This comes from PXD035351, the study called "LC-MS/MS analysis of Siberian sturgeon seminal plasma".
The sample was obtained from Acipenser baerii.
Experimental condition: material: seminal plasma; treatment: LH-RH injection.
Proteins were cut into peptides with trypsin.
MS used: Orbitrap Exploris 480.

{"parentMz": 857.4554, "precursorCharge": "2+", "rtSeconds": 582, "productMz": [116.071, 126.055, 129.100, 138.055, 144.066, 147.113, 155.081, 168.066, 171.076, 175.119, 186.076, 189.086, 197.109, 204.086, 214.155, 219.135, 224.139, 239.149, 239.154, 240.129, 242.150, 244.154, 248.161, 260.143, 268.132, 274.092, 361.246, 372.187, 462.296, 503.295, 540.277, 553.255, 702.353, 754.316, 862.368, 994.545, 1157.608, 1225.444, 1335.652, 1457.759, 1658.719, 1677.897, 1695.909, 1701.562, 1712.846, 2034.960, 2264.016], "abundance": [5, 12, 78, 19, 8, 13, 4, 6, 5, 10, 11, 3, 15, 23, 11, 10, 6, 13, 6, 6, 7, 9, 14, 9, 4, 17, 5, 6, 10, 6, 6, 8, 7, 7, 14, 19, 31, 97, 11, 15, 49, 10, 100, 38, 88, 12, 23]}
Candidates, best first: {"QKDGKYSASSSLTLTK": "99%"}
Modified residues: none | Calculated mass: 1712.8945 Da | Error: +1.0 ppm | Share of listed intensity explained: 17% | Bonds covered: 8 of 15 | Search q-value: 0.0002 | Protein: Ig kappa chain C region, A allele (EOD39_18197, A0A444V1B7) | Residues: 56-71 | Order not shown by the fragments: Q1-K2, G4-K5, S7-L12
Explained peaks: 147.113 is y1, 239.149 is b2-H2O, 248.161 is y2, 361.246 is y3, 372.187 is b3, 462.296 is y4, 540.277 is b5-NH3, 702.353 is b6-H2O, 994.545 is y10, 1157.608 is y11, 1335.652 is b13-H2O, 1457.759 is y14